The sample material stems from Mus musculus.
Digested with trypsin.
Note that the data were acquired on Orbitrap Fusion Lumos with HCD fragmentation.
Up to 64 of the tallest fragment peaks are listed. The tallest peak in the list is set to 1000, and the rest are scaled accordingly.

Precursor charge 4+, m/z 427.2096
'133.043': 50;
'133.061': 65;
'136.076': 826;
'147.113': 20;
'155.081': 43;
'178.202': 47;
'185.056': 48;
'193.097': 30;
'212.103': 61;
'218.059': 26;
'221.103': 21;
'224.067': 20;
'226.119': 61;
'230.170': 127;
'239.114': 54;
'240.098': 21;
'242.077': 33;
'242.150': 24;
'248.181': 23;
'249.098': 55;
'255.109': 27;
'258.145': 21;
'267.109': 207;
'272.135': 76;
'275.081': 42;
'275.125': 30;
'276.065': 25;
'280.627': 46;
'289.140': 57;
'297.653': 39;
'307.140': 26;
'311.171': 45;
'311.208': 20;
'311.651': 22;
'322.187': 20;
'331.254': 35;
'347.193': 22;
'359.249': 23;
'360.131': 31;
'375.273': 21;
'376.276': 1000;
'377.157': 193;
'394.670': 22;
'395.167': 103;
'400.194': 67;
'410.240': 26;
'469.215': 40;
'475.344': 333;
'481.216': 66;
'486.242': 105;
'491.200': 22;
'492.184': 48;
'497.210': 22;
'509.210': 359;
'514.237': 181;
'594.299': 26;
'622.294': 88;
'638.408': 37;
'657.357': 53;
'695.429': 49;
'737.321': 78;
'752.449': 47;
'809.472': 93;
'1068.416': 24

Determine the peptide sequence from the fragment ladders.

Given a precursor m/z of 427.2096 and a charge of 4+, the neutral mass equals 1704.809 Da.

y series, read from the C-terminus, beginning at water plus a proton (19.018):
y1 376.276: +357.258 = K(+229.16)
y2 475.344: +99.068 = V
y3 638.408: +163.064 = Y
y4 695.429: +57.021 = G
y5 752.449: +57.020 = G
y6 809.472: +57.023 = G
Interval from the last y ion to the full peptide (MH+): 896.34 = a gap (residues unknown)

Reading the b ions from the N-terminus, with a proton (1.007) as the start:
b2 267.109: +266.102 = a gap consistent with E + H
b3 395.167: +128.058 = Q
b4 509.210: +114.043 = N
b5 622.294: +113.084 = L/I
b6 737.321: +115.027 = D
b(n) 1068.416: +331.095 = a gap (residues unknown)
Difference between MH+ less water and the last b ion: 619.39 = a gap (residues unknown)

Joining the ladders at b 737.321 and y 809.472: 160.03 = C(+57.02)

That gives [266.102]QNLDC[+57.0215]GGGYVK[+229.1629]; these steps do not settle the rest. Each L may be isoleucine.

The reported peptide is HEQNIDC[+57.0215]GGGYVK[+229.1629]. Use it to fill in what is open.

- HE: calculated 266.102, observed 266.102
Calculated mass 1704.809 Da; observed 1704.809 Da.

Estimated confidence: 0.99
Peak annotations: 376.276 [y1], 475.344 [y2], 638.408 [y3], 695.429 [y4], 752.449 [y5], 809.472 [y6], 267.109 [b2], 395.167 [b3], 509.210 [b4], 255.109 [b4^2], 622.294 [b5], 311.651 [b5^2], 737.321 [b6], 1068.416 [b10], 359.249 [y1-NH3], 249.098 [b2-H2O], 377.157 [b3-H2O], 491.200 [b4-H2O], 492.184 [b4-NH3], 239.114 [a2], 481.216 [a4], 594.299 [a5], 218.059 [int(C[+57.0215]G)], 275.081 [int(C[+57.0215]GG)], 276.065 [int(DC[+57.0215])], 133.043 [immonium C(cam)], 136.076 [immonium Y], 230.170 [cleaved tag]